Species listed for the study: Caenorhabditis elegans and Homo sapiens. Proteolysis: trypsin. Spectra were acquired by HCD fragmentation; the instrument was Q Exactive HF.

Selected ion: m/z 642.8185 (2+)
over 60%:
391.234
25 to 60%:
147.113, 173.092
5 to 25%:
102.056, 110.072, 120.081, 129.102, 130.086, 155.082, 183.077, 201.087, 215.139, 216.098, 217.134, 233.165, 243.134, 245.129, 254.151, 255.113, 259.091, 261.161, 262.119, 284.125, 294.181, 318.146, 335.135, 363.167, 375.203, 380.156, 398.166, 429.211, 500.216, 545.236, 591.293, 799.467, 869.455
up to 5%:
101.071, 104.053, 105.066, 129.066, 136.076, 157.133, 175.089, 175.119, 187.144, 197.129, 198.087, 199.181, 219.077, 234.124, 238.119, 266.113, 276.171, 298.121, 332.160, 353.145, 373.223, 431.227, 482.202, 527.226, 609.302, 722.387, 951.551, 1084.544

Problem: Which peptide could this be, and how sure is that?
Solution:
- EATNFLW[+31.9898]PFK	90%

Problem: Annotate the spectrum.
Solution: 147.113 y1; 294.181 y2; 391.234 y3; 609.302 y4; 722.387 y5; 869.455 y6; 1084.544 y8; 201.087 b2; 129.102 y1-H2O; 130.086 y1-NH3; 276.171 y2-H2O; 373.223 y3-H2O; 591.293 y4-H2O; 183.077 b2-H2O; 284.125 b3-H2O; 398.166 b4-H2O; 545.236 b5-H2O; 102.056 a1; 173.092 a2; 198.087 internal TN-H2O; 216.098 internal TN; 217.134 internal PF-CO; 233.165 internal FL-CO; 234.124 internal NF-CO; 245.129 internal PF; 261.161 internal FL; 262.119 internal NF; 332.160 internal LW[+31.9898]; 363.167 internal TNF; 375.203 internal NFL; 429.211 internal LW[+31.9898]P; 120.081 imm F